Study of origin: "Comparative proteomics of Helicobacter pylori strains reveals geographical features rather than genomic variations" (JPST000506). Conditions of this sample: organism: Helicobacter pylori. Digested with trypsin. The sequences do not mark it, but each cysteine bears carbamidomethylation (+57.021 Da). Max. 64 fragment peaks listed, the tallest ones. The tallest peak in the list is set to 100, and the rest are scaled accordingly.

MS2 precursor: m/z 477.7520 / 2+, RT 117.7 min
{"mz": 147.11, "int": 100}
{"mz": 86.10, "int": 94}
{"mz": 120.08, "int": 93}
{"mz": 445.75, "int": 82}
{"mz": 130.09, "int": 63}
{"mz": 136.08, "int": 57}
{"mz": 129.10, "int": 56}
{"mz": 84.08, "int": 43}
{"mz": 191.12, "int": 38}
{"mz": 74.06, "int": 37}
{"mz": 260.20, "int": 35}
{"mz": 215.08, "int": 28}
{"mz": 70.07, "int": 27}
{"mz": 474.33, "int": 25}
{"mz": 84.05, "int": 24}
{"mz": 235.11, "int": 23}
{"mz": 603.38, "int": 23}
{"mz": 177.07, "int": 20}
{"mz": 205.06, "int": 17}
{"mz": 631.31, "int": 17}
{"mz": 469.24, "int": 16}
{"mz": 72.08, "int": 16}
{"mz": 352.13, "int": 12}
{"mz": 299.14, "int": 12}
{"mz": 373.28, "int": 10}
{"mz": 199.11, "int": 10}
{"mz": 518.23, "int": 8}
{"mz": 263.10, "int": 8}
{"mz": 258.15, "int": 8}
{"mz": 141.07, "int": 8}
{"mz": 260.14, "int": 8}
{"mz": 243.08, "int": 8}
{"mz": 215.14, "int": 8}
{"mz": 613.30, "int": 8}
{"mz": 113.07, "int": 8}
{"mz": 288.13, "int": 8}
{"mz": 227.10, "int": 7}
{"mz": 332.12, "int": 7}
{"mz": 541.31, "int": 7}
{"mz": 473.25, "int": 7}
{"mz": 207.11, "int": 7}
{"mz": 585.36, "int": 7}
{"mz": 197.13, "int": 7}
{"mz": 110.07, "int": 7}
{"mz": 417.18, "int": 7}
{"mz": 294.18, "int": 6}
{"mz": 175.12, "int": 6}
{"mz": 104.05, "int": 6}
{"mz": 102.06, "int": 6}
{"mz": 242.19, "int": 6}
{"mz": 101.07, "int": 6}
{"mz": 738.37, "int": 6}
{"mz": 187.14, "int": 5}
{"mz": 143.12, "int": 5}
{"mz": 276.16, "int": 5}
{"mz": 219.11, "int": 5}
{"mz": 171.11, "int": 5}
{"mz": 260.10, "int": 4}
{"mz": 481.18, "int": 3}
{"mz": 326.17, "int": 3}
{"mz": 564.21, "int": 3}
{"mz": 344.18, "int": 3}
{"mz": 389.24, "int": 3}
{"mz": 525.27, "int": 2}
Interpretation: M(+15.99)GFETLIK (about even, 55%); else M(+15.99)GFETLLK (about even, 40%)
The sequence fits with Ile and with Leu.
Precursor neutral mass: 953.489 Da
Annotation under the best match: 147.11 (y1) | 260.20 (y2) | 373.28 (y3) | 474.33 (y4) | 603.38 (y5) | 205.06 (b2) | 352.13 (b3) | 481.18 (b4) | 129.10 (y1-H2O) | 130.09 (y1-NH3) | 242.19 (y2-H2O) | 585.36 (y5-H2O) | 141.07 (b2-CH4SO) | 288.13 (b3-CH4SO) | 417.18 (b4-CH4SO) | 518.23 (b5-CH4SO) | 564.21 (b5-H2O) | 631.31 (b6-CH4SO) | 177.07 (a2) | 445.75 (prec-CH4SO^2+) | 469.24 (prec-NH3^2+) | 187.14 (internal-TL-CO) | 197.13 (internal-TL-H2O) | 215.14 (internal-TL) | 326.17 (internal-ETL-H2O) | 344.18 (internal-ETL) | 74.06 (T immonium) | 84.05 (E-H2O immonium) | 84.08 (K-NH3 immonium) | 86.10 (L/I immonium) | 102.06 (E immonium) | 104.05 (M immonium) | 120.08 (F immonium)